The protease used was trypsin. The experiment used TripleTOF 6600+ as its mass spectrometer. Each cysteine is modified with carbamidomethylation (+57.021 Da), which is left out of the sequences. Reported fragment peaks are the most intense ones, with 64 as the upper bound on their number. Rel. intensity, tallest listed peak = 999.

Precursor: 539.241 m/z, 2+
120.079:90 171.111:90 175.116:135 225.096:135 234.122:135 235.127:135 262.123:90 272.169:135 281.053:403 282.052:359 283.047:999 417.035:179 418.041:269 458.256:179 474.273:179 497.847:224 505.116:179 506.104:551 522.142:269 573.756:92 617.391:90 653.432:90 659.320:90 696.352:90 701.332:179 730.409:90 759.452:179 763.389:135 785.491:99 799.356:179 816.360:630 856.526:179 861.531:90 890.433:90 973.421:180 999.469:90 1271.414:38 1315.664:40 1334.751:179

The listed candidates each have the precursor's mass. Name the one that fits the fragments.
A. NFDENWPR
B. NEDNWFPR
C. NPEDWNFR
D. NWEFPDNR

A. b and y ions that find a matching peak: 6 for A, 2 for B, 1 for C and 1 for D.

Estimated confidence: almost certain
Peak annotations: y6 at 816.36; y3 at 458.26; y5 at 701.33; y1 at 175.12; a2 at 234.12; y2 at 272.17; Imm-F at 120.08; b2 at 262.12